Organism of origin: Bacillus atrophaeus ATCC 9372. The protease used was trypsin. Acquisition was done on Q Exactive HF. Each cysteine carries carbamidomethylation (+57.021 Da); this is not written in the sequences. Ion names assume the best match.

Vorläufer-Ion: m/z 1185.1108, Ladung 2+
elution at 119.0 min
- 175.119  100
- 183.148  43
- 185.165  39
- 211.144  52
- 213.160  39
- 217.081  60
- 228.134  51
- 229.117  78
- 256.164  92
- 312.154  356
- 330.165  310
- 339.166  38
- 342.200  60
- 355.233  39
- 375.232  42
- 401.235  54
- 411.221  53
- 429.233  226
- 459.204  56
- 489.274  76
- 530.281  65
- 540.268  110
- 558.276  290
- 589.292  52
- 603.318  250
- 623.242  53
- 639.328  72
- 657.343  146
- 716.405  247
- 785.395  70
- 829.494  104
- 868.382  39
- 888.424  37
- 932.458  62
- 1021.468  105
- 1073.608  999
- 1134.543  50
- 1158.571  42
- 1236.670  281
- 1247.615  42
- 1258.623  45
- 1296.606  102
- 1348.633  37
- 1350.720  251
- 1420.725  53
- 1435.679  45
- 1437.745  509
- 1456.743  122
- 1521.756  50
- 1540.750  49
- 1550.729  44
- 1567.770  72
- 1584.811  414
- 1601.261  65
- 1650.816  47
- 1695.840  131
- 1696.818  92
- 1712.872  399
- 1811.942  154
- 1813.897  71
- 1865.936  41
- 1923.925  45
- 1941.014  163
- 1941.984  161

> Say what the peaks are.
175.119: y1 +R; 375.232: y3 +TV; 489.274: y4 +N; 603.318: y5 +N; 716.405: y6 +L; 829.494: y7 +L; 1073.608: y9 +PF; 1236.670: y10 +Y; 1350.720: y11 +N; 1437.745: y12 +S; 1584.811: y13 +F; 1712.872: y14 +Q; 1811.942: y15 +V; 217.081: b2 +DT; 330.165: b3 +L; 429.233: b4 +V; 558.276: b5 +E; 657.343: b6 +V; 785.395: b7 +Q; 1296.606: b11; 1420.725: y12-NH3; 1695.840: y14-NH3; 312.154: b3-H2O; 411.221: b4-H2O; 540.268: b5-H2O; 639.328: b6-H2O; 530.281: a5; 185.165: int. LV-CO; 213.160: int. LV; 228.134: int. VQ; 229.117: int. VE; 342.200: int. LVE

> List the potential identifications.
DTLVEVQFSNYPFLLNNTVR 0.99

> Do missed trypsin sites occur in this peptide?
There are none.

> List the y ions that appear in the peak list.
y1, y3, y4, y5, y6, y7, y9, y10, y11, y12, y13, y14 and y15.

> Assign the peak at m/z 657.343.
m/z 657.343 is labelled b6, which refers to the first 6 residues (DTLVEV), charge 1+.

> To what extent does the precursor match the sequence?
A theoretical m/z of 1185.1104 puts the error at +0.3 ppm.